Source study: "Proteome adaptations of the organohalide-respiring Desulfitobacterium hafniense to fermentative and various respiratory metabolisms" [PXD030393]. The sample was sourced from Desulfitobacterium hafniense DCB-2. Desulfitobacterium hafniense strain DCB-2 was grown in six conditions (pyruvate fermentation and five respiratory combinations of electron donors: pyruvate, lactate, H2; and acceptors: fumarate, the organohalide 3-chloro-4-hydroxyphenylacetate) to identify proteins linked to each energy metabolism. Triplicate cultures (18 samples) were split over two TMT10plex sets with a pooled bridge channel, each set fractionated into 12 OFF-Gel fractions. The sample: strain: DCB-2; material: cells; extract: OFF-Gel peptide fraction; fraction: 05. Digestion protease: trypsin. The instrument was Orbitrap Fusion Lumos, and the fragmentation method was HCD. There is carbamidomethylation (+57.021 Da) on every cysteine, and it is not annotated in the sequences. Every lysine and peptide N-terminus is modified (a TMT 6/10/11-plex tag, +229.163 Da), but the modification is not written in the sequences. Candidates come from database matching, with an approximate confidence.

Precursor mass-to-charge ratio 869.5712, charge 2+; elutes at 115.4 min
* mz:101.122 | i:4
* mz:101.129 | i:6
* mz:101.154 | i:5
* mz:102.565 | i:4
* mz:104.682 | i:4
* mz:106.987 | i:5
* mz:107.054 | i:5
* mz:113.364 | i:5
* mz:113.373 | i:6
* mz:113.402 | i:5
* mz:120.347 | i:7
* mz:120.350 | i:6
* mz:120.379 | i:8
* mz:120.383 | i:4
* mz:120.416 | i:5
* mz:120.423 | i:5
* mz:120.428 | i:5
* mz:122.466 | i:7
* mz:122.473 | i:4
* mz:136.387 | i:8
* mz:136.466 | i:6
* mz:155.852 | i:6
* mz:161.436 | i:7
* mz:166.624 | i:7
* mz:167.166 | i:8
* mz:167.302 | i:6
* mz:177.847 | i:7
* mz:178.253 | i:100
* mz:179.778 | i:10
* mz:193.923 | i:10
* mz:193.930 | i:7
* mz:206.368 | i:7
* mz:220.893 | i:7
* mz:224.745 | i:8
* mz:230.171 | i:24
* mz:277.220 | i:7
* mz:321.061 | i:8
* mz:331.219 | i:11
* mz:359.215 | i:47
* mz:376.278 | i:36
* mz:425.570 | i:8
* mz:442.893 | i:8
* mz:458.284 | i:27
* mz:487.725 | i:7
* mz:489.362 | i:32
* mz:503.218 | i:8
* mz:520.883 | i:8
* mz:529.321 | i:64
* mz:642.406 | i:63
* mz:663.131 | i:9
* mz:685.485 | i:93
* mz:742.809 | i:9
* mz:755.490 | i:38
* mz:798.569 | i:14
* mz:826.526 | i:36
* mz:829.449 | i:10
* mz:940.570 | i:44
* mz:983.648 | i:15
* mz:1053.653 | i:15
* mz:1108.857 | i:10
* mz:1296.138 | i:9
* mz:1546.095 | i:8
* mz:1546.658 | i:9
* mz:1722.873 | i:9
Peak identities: [(376.28, "y1"), (489.36, "y2"), (685.49, "y4"), (798.57, "y5"), (983.65, "y7"), (359.22, "b1"), (458.28, "b2"), (529.32, "b3"), (642.41, "b4"), (755.49, "b5"), (826.53, "b6"), (940.57, "b7"), (1053.65, "b8"), (331.22, "a1"), (230.17, "cleaved tag")]
Shortlist: {"EVALIANIPVIK": "firm"}
Modified residues: only the fixed ones | Calculated monoisotopic mass: 1737.1170 Da | Error: +6.2 ppm | Backbone bonds with an ion: 10 of 11 | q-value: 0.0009 | Stretches of unproven order: P9-V10